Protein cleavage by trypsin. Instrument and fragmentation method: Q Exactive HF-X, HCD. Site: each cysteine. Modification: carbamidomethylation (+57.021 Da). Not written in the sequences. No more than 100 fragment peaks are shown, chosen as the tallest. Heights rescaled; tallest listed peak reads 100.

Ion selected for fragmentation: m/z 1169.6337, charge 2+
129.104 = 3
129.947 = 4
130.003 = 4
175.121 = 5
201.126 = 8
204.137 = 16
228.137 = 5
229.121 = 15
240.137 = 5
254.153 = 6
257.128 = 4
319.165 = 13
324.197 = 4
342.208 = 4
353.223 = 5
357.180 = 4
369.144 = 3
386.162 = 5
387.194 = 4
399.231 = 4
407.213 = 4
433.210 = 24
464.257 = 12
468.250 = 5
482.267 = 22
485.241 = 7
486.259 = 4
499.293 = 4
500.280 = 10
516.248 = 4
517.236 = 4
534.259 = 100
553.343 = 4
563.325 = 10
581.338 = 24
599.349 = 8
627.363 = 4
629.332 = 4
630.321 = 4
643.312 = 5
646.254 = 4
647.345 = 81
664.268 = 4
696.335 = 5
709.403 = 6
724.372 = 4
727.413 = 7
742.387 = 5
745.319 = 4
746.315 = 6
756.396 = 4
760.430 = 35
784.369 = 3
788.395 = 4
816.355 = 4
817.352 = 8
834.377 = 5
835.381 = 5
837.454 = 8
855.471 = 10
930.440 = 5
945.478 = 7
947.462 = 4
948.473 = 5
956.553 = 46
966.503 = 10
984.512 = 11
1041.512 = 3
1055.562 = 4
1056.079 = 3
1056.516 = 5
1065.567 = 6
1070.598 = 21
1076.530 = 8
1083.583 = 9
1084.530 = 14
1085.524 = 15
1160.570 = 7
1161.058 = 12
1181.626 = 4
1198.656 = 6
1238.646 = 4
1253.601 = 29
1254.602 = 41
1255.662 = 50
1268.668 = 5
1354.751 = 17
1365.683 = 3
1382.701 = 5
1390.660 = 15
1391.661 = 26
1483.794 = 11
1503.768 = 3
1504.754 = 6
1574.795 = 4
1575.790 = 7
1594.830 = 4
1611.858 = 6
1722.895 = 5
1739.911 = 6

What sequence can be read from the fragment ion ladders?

At charge 2+, a precursor m/z of 1169.6337 gives a neutral mass of 2337.253 Da.

y-ion ladder, read starting at the C-terminus, from H2O plus a proton (19.018):
y2 204.137: +185.119 = possibly G + K (order not shown)
y3 319.165: +115.028 = D
y4 433.210: +114.045 = N
y5 534.259: +101.049 = T
y6 647.345: +113.086 = L/I
y7 760.430: +113.085 = L/I
y9 956.553: +196.123 = possibly P + V (order not shown)
y10 1070.598: +114.045 = N
y11 1198.656: +128.058 = Q
y? 1354.751: +156.095 = possibly R, or G + V (order not shown)
y? 1483.794: +129.043 = E
y? 1611.858: +128.064 = Q
y? 1739.911: +128.053 = Q
Step from the last y ion to MH+: 598.35 = a gap that this step does not resolve

b ions in order from the N-terminus, measured from a proton (1.007):
b2 229.121: +228.114 = possibly D + L/I, or E + V (order not shown)
b3 342.208: +113.087 = L/I
b4 399.231: +57.023 = G
b5 500.280: +101.049 = T
b6 599.349: +99.069 = V
b7 727.413: +128.064 = Q
b8 855.471: +128.058 = Q
b9 984.512: +129.041 = E
b10 1083.583: +99.071 = V
b12 1268.668: +185.085 = possibly A + N, or G + Q (order not shown)
b13 1382.701: +114.033 = N

b 1083.583 plus y 1198.656 differs from the neutral mass plus two protons by 57.03 = G

So far the sequence reads (228.114 Da)LGTVQQEVGQN(196.123 Da)LLTND(185.119 Da), with masses in place of the unread parts. Each L may be isoleucine.

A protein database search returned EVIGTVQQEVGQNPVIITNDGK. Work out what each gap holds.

EV accounts for the 228.114 gap (calc. 228.111).
PV accounts for the 196.123 gap (calc. 196.121).
GK accounts for the 185.119 gap (calc. 185.116).
Total: 2337.218 Da calculated, 2337.253 Da from the precursor.

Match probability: 0.99
Matched peaks:
* 129.104 = y1-H2O
* 201.126 = a2
* 204.137 = y2
* 228.137 = internal VQ
* 229.121 = b2
* 257.128 = internal QQ
* 319.165 = y3
* 324.197 = b3-H2O
* 342.208 = b3
* 357.180 = internal QEV
* 399.231 = b4
* 433.210 = y4
* 482.267 = b5-H2O
* 485.241 = internal VQQE
* 500.280 = b5
* 516.248 = y5-H2O
* 517.236 = y5-NH3
* 534.259 = y5
* 581.338 = b6-H2O
* 599.349 = b6
* 629.332 = y6-H2O
* 630.321 = y6-NH3
* 647.345 = y6
* 709.403 = b7-H2O
* 727.413 = b7
* 760.430 = y7
* 837.454 = b8-H2O
* 855.471 = b8
* 956.553 = y9
* 966.503 = b9-H2O
* 984.512 = b9
* 1065.567 = b10-H2O
* 1070.598 = y10
* 1083.583 = b10
* 1181.626 = y11-NH3
* 1198.656 = y11
* 1238.646 = y12-NH3
* 1268.668 = b12
* 1354.751 = y13
* 1365.683 = b13-NH3
* 1382.701 = b13
* 1483.794 = y14
* 1594.830 = y15-NH3
* 1611.858 = y15
* 1722.895 = y16-NH3
* 1739.911 = y16